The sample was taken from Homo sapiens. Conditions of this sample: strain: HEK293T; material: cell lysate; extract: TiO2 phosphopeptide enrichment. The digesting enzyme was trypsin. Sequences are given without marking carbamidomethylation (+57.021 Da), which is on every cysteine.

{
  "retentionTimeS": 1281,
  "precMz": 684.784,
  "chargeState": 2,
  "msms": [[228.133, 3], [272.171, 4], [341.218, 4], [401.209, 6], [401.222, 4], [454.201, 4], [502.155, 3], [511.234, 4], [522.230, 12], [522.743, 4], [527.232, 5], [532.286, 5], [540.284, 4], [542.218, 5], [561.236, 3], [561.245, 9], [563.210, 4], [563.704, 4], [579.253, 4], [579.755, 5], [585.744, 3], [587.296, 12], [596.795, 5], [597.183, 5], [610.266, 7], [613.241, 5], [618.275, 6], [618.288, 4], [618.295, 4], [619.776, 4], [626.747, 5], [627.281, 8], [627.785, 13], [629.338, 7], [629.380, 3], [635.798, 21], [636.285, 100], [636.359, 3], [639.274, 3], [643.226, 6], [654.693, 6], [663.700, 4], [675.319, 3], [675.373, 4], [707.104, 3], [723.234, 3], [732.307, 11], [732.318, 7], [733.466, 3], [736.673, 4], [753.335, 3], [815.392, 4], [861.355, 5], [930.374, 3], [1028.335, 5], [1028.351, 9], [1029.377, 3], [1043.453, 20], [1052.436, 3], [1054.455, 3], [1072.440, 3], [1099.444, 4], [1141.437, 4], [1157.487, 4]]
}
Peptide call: INIS[+79.9663]EGNCPER
Estimated confidence: 99%
Mods: phosphorylation on S4; Chemical formula: C51H86N17O23PS; Explained intensity: 27%; Bonds covered: 6 of 10; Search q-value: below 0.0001; Observed mass: 1367.553 Da; Order not fixed by the main ion series: I1-N2, G6-N7, P9-R11
Annotated peaks: 228.133 [b2] | 341.218 [b3] | 401.209 [y3] | 522.230 [y9-H3PO4(2+)] | 561.245 [y4] | 579.253 [y10-H3PO4(2+)] | 579.755 [y10-H3PO4(2+) isotope] | 635.798 [p-H3PO4(2+)] | 732.307 [y6] | 861.355 [y7] | 930.374 [y8-H3PO4] | 1028.351 [y8] | 1043.453 [y9-H3PO4] | 1141.437 [y9] | 1157.487 [y10-H3PO4]